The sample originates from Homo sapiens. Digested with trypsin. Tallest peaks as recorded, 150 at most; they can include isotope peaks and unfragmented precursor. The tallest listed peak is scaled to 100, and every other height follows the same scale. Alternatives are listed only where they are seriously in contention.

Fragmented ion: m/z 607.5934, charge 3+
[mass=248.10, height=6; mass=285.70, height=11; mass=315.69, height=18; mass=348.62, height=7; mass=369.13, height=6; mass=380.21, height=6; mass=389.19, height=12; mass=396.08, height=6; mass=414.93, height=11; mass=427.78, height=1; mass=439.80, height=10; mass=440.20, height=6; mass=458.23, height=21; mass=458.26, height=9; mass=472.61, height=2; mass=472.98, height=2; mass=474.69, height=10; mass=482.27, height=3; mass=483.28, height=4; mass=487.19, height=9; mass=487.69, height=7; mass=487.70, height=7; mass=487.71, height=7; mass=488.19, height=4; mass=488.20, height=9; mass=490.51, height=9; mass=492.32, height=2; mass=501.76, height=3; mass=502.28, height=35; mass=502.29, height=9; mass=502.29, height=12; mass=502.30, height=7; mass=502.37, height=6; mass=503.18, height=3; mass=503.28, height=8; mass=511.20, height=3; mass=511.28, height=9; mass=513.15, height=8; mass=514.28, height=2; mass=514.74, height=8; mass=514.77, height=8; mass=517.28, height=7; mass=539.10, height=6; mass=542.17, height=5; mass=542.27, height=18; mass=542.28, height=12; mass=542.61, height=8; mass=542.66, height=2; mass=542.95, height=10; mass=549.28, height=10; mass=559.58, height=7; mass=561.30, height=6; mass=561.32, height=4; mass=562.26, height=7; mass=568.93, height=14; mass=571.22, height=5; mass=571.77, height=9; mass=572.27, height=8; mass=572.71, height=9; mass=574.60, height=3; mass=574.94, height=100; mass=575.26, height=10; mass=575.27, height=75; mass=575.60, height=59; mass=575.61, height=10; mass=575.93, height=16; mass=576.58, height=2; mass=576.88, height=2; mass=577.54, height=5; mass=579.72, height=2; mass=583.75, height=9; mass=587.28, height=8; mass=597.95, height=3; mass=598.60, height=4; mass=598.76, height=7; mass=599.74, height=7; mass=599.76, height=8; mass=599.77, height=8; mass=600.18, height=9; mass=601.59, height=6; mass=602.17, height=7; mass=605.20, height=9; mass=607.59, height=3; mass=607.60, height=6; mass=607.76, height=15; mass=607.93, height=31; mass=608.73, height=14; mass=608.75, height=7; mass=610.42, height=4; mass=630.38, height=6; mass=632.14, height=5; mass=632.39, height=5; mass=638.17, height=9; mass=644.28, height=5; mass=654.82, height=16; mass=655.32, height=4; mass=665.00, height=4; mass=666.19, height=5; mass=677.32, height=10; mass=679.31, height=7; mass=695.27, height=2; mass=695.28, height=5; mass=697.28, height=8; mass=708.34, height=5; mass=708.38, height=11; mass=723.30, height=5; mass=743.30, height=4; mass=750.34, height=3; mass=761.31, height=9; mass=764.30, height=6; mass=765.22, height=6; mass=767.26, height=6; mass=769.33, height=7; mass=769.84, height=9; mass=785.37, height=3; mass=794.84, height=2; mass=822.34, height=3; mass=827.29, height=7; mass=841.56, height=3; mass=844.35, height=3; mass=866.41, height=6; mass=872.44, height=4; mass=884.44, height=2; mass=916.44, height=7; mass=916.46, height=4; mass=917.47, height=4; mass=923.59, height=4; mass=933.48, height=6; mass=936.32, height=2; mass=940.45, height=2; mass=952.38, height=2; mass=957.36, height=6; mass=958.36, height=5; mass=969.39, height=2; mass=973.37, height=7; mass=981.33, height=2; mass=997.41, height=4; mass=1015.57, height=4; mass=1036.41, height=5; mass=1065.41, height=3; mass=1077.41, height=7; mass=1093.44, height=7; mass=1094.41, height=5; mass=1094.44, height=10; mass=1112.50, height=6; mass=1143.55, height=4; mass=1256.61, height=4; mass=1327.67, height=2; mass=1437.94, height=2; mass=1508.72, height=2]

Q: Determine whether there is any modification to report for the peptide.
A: Yes, the peptide has phosphorylation on S4 and phosphorylation on S8.

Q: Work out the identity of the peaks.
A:
ion	m/z
y4	502.28
y5 +K	630.38
y5 2+	315.69
y6 2+ +E	380.21
y12 2+	761.31
b6	695.28
y9-H3PO4 2+	514.77
y10-H3PO4	1143.55
y11-H3PO4	1256.61
y13-H3PO4 2+	769.33
b5-H3PO4	482.27
b10-H3PO4	1093.44
parent-H3PO4 3+	574.94
parent-H2O 3+	601.59
parent 3+	607.60
parent-H3PO4 3+ 13C	575.27
parent-H3PO4 3+ 13C2	575.61
b10-H3PO4 13C	1094.44

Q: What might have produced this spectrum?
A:
  GKNS(+79.97)IDAS(+79.97)EEKPVMR (0.99)

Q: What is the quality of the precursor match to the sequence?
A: We calculate m/z 607.5932, so the error is +0.4 ppm.

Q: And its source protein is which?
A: Lymphoid-specific helicase (HELLS, Q9NRZ9), residues 112 to 126.